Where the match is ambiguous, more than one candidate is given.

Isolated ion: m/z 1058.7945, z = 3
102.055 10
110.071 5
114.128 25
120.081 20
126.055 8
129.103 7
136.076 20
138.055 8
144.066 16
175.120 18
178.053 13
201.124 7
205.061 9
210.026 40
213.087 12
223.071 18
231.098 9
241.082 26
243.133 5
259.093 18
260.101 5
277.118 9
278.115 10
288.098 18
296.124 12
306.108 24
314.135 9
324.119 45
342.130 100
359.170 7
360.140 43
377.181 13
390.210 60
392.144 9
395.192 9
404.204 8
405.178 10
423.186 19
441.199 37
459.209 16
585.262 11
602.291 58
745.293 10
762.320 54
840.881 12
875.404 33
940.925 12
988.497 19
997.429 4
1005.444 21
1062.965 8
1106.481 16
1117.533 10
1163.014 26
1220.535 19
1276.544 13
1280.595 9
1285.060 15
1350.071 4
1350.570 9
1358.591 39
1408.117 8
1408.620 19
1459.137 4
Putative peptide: (ac)-ESTVFEDLSDEAERDEYELLC(cam)PDNTR
Match confidence: very high, 99%
PTMs: acetylation on the N-terminus and carbamidomethylation on C21 | Theoretical neutral mass: 3173.3619 Da | From protein: Lactotransferrin (LTF, P02788) | Residues: 230-255 | Residues whose order the peaks leave open: E1-S2, A12-E13, R14-E16, P22-D23, N24-T25
Assignments: y1 (175.120) | y3 (390.210) | y5 (602.291) | y6 (762.320) | y7 (875.404) | y8 (988.497) | y9 (1117.533) | y10 (1280.595) | y13(2+) (840.881) | y15(2+) (940.925) | y16(2+) (1005.444) | y17(2+) (1062.965) | y18(2+) (1106.481) | y19(2+) (1163.014) | y20(2+) (1220.535) | y21(2+) (1285.060) | y22(2+) (1358.591) | y23(2+) (1408.117) | b2 (259.093) | b3 (360.140) | b4 (459.209) | y5-NH3 (585.262) | y6-NH3 (745.293) | y22-NH3(2+) (1350.071) | b2-H2O (241.082) | b3-H2O (342.130) | b4-H2O (441.199) | a1 (144.066) | a2 (231.098) | internal-TV (201.124) | internal-PD (213.087) | internal-EL (243.133) | internal-FE (277.118) | internal-FED (392.144) | immonium E (102.055) | immonium F (120.081) | immonium Y (136.076) | y22-NH3(2+) isotope (1350.570) | y23(2+) isotope (1408.620)

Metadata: The biological source of the sample is Homo sapiens. Experimental condition: material: ejaculated spermatozoa. Protease used: trypsin. Fragmented by HCD.